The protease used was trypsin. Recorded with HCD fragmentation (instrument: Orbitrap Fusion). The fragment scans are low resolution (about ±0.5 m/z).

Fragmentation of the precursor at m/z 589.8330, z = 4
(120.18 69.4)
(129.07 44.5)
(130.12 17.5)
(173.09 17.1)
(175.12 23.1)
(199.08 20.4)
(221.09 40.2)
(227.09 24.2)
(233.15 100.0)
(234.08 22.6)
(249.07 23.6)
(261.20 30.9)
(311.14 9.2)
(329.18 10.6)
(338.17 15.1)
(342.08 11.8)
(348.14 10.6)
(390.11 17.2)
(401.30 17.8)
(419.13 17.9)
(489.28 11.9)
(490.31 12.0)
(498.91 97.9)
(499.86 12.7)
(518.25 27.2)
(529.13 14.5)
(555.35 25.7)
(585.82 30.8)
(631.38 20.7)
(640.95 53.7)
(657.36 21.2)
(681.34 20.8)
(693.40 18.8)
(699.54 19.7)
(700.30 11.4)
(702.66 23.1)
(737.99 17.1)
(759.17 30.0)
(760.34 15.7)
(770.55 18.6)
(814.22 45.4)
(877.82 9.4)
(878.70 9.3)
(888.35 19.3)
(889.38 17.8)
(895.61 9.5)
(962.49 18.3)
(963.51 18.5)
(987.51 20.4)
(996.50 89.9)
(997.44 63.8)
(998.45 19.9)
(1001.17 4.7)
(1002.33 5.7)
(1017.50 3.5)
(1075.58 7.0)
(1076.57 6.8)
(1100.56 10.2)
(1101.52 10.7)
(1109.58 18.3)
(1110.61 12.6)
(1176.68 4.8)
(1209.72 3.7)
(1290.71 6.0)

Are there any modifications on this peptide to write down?
No modification to report.

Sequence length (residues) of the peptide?
20 amino acid residues.

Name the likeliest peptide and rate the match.
FLEVIKPFCAVLPEIQKPER
Confidence: secure, 99%
Next best: none close

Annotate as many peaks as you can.
y1 +R at 175.12, y3 +PE at 401.30, y4 +K at 529.13, y5 +Q at 657.36, y5++ at 329.18, y6 +I at 770.55, y8 +PE at 996.50, y8++ at 498.91, y9 +L at 1109.58, y9++ at 555.35, y14++ at 814.22, y15++ +K at 877.82, y18+++ +EVI at 699.54, b2 +FL at 261.20, b3 +E at 390.11, b4 +V at 489.28, b12++ at 681.34, y11-H2O++ at 631.38, a2 at 233.15, immonium F at 120.18, y8 isotope at 997.44, y9 isotope at 1110.61

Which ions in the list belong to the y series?
y1, y3, y4, y5, y6, y8, y9, y14, y15 and y18.

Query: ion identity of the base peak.
The peak at m/z 233.15 is a2: the first 2 residues (FL), charge 1+, minus CO.

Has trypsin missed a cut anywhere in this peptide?
The peptide contains none.

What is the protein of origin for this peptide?
Sec61 translocon alpha 1 subunit S homeolog (sec61a1.S, Q7ZX87), residues 5 to 24; number of other genes with the same peptide: 1.